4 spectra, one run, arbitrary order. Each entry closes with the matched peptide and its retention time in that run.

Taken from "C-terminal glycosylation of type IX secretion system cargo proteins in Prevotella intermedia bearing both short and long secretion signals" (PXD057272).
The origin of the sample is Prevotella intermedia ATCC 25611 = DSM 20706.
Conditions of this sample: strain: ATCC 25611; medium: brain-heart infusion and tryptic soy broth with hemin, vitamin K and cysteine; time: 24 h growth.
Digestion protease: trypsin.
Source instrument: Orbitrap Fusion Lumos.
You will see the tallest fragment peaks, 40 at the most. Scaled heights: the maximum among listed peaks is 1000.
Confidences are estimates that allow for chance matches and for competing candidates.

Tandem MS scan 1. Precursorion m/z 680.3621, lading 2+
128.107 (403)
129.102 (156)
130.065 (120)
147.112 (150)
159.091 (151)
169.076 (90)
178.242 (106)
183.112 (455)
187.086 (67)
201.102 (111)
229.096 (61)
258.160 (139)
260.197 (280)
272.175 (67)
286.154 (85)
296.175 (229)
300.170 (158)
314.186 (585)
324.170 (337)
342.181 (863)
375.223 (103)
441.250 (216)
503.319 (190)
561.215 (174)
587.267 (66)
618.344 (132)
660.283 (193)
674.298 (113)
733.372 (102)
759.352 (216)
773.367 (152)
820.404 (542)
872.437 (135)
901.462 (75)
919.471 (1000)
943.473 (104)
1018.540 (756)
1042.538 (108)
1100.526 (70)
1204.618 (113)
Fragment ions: y8 at 919.471; b2 at 342.181; y9 at 1018.540; a2 at 314.186; y7 at 820.404; a1 at 128.107; b2-H2O at 324.170; y2 at 260.197; b3 at 441.250; y4 at 503.319; y1-H2O at 129.102; imm. W at 159.091; y1 at 147.112; int(WV-CO) at 258.160; y5 at 618.344; y10 at 1204.618; y3 at 375.223; y6 at 733.372; int(WV) at 286.154; y8-H2O at 901.462; b9 at 1100.526
Candidates, best first:
1) (+42.01)-LWVVSDDKDIK: 85%
Elution time: 43.5 minutes

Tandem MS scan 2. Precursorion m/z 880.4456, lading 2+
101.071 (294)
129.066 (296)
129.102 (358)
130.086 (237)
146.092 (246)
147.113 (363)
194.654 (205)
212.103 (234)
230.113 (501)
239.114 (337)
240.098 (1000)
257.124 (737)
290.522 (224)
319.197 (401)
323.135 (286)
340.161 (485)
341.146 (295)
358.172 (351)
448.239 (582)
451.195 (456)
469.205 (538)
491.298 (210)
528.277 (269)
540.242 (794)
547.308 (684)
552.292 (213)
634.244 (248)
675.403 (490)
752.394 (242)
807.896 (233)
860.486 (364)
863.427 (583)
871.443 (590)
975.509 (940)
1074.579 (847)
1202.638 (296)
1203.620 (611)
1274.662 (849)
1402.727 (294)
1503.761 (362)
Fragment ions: b2-NH3 at 240.098; y9 at 975.509; y12 at 1274.662; y10 at 1074.579; b5-NH3 at 540.242; b2 at 257.124; y5 at 547.308; y11 at 1203.620; parent-H2O++ at 871.443; y4 at 448.239; b4-NH3 at 469.205; int(QT) at 230.113; y6 at 675.403; b3-H2O at 340.161; y3 at 319.197; y8 at 860.486; y1 at 147.113; y14 at 1503.761; y1-H2O at 129.102; b3 at 358.172; b2-H2O at 239.114; b3-NH3 at 341.146; a1 at 101.071; y13 at 1402.727; y1-NH3 at 130.086; int(QT-H2O) at 212.103; y15-NH3++ at 807.896
Candidates, best first:
1) QQTQAQ(+0.98)VDNAKVETAK: 95%
Elution time: 21.2 minutes

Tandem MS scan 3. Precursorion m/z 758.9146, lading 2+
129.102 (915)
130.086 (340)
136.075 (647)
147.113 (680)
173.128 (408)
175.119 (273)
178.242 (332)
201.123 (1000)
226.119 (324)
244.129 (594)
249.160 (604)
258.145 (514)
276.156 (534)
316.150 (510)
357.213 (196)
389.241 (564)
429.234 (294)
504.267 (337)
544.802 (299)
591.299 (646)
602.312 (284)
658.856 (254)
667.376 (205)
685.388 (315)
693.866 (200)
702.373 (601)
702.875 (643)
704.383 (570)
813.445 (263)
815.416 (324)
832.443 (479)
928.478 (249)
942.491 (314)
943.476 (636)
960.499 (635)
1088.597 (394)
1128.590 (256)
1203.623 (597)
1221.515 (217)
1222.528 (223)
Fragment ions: b2 at 201.123; y1-H2O at 129.102; y1 at 147.113; y5 at 591.299; y12++ isotope at 702.875; y8-NH3 at 943.476; y8 at 960.499; y12++ at 702.373; y10 at 1203.623; int(DK) at 244.129; y6 at 704.383; y3 at 389.241; y2 at 276.156; y2-H2O at 258.145; int(SID) at 316.150; y7 at 832.443; a2 at 173.128; y9 at 1088.597; y1-NH3 at 130.086; y4 at 504.267; y7-NH3 at 815.416; b6 at 685.388; y8-H2O at 942.491; y9++ at 544.802; b4 at 429.234; y10++ at 602.312; b7 at 813.445; b10 at 1128.590; y11++ at 658.856; b6-H2O at 667.376; y12-NH3++ at 693.866; int(IDK) at 357.213
Candidates, best first:
1) ISIDKQQLSDLQ(+0.98)K: 99%
Elution time: 32.6 minutes

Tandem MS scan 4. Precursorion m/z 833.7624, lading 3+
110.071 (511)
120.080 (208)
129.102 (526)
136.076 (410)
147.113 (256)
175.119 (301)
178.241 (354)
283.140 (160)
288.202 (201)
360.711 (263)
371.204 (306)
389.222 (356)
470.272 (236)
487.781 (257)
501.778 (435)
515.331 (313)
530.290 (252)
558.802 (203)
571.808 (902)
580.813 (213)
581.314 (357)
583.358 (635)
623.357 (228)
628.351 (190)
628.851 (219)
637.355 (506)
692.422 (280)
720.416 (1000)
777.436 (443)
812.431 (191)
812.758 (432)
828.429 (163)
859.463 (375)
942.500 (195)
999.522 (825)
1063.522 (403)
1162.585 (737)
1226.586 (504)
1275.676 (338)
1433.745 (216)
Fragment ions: b6 at 720.416; b11-H2O++ at 571.808; y10-CH4SO at 999.522; y11-CH4SO at 1162.585; b5 at 583.358; imm. H at 110.071; b12++ at 637.355; y11 at 1226.586; b7 at 777.436; b9++ at 501.778; parent-CH4SO+++ isotope at 812.758; imm. Y at 136.076; y10 at 1063.522; y8 at 859.463; b7++ at 389.222; y12-CH4SO at 1275.676; y5 at 515.331; b3 at 371.204; y1 at 175.119; a6 at 692.422; b6++ at 360.711; b10++ at 530.290; b4 at 470.272; b12-H2O++ isotope at 628.851; y14-CH4SO at 1433.745; b11++ at 580.813; b2-NH3++ at 120.080; y2 at 288.202; y9-CH4SO at 942.500; parent-CH4SO+++ at 812.431; b12-H2O++ at 628.351; int(GPQ) at 283.140
Candidates, best first:
1) RVDVLHGPQGTLYGM(+15.99)NTEGGLIR: 99%
Elution time: 36.4 minutes